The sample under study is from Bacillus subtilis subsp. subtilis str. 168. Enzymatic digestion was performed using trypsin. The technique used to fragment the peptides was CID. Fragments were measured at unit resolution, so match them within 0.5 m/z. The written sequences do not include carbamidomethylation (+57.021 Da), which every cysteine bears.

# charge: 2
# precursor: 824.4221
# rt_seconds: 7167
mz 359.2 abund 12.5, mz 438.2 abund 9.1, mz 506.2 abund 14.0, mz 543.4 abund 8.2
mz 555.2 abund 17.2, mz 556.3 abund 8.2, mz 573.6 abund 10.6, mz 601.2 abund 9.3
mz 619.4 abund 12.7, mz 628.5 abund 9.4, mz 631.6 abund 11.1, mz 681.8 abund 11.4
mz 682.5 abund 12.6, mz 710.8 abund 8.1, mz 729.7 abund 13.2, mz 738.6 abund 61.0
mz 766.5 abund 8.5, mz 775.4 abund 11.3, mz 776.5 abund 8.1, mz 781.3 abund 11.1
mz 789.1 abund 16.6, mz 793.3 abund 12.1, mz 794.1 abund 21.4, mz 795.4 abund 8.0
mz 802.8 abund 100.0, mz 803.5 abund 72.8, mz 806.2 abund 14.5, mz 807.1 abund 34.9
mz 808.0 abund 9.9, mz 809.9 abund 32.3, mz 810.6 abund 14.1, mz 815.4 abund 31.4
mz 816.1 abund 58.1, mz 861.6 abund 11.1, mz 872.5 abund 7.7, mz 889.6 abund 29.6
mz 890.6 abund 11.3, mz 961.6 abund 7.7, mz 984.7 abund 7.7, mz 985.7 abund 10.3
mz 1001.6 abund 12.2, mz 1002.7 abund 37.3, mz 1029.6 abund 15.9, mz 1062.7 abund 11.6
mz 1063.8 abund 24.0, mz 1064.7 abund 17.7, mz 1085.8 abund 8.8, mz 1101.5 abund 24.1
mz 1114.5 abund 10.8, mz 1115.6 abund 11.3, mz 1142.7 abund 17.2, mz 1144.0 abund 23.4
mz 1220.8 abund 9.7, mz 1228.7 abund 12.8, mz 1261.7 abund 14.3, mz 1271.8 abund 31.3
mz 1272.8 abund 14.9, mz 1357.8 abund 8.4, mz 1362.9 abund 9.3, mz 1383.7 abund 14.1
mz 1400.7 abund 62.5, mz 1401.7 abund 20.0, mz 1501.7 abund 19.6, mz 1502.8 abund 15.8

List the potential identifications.
[Carbamyl]-EITCVINRLEETK 90%

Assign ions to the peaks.
a3 or y3-H2O 359.2
y4 506.2
y5 619.4
b5-H2O 628.5
y10(2+) 631.6
y12(2+) 738.6
y6 775.4
parent-H2O(2+) 815.4
y7-NH3 872.5
y7 889.6
y7 13C 890.6
y8-H2O 984.7
y8-NH3 985.7
a8 1001.6
y8 1002.7
b8 1029.6
b9 1142.7
y10 1261.7
b10 1271.8
b10 13C 1272.8
y11 1362.9
b11-NH3 1383.7
b11 1400.7
b11 13C 1401.7

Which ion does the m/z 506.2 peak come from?
m/z 506.2, ion y4, the last 4 residues (EETK), charge 1+.